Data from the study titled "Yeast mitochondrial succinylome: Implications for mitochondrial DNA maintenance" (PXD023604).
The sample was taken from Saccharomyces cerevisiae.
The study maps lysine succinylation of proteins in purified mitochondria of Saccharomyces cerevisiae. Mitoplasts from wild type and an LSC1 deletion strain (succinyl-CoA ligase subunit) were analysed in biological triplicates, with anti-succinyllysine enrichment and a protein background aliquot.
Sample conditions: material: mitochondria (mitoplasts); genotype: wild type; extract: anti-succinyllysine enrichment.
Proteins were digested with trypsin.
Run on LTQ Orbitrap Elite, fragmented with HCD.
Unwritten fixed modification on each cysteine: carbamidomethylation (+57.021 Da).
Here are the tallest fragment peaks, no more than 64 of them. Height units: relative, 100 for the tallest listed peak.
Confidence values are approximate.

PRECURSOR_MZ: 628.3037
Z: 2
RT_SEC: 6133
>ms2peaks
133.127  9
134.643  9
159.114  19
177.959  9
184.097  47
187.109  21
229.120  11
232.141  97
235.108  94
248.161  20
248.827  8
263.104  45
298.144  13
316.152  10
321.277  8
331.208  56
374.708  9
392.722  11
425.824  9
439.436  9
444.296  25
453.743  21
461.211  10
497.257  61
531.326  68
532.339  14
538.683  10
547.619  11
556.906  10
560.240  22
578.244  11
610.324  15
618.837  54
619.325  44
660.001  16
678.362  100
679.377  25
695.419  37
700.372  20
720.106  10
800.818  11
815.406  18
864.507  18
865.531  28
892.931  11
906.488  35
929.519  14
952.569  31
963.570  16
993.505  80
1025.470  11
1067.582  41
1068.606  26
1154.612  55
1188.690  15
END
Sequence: DFSK[+100.0160]M[+15.9949]SIVGR
Confidence in the match: 90%
Not ruled out: nothing close
Mass error: +1.1 ppm
Matched intensity: 46%
Backbone bonds with an ion: 7 of 9
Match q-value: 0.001
Protein match: Single-stranded DNA-binding protein RIM1, mitochondrial (RIM1, P32445)
Taxon: Saccharomyces cerevisiae
Labelled peaks: {"678.362": "y6", "232.141": "y2", "235.108": "a2", "993.505": "y8", "531.326": "y5", "497.257": "y8^2+", "331.208": "y3", "263.104": "b2", "444.296": "y4", "560.240": "b4-H2O", "453.743": "y7^2+", "578.244": "b4", "316.152": "internal-SK[+100.0160]"}